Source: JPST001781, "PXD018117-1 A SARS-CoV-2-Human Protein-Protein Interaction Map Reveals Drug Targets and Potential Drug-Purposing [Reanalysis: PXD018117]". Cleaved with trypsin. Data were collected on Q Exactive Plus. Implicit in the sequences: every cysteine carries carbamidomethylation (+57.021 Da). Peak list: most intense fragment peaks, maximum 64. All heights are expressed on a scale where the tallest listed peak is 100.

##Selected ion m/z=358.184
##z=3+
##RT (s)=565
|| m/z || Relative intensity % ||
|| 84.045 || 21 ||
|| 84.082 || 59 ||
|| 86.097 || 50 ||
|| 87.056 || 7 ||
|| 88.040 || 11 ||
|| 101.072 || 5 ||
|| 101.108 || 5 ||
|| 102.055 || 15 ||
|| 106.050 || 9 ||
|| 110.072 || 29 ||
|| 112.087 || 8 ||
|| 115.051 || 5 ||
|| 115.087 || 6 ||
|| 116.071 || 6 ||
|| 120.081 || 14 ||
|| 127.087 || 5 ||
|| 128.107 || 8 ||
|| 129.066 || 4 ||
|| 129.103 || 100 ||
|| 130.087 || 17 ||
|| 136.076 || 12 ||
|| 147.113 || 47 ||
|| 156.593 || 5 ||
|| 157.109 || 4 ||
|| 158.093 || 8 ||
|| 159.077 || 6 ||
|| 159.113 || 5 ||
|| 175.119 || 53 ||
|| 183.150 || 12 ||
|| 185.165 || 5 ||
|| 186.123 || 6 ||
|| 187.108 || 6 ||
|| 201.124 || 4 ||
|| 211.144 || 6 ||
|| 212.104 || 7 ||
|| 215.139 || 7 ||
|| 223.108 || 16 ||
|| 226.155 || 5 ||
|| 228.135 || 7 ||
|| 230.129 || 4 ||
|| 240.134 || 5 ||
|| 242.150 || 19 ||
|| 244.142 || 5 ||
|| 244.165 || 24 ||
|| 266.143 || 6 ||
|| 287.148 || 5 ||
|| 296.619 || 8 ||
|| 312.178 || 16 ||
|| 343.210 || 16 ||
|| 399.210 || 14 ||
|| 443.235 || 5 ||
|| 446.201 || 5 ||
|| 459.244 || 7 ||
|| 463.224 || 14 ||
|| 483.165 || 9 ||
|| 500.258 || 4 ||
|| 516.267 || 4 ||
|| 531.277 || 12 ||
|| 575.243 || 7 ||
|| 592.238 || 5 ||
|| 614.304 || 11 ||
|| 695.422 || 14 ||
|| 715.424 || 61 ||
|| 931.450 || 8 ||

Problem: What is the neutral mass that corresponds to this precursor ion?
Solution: The m/z less the proton mass (1.00728), all multiplied by 3, is 1071.530 Da.

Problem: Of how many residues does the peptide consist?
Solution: Length: 9 residues.

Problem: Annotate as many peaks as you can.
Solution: y1 +R at 175.119, y2 +H at 312.178, y2++ at 156.593, y3 +S at 399.210, y4 +T at 500.258, b5++ at 287.148, y1-H2O at 157.109, y1-NH3 at 158.093, a1 at 101.108, immonium E-H2O at 84.045, immonium K-NH3 at 84.082, immonium D at 88.040, immonium E at 102.055, immonium H at 110.072, immonium R-NH3 at 112.087

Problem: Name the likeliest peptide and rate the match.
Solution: KTEVDTSHR (confidence 98%)

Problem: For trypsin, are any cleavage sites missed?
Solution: The peptide has 1, after K1.

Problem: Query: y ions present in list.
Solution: y1, y2, y3 and y4.

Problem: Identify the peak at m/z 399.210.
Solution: For m/z 399.210, the assignment is y3: the last 3 residues (SHR), charge 1+.

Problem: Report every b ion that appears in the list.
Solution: b5.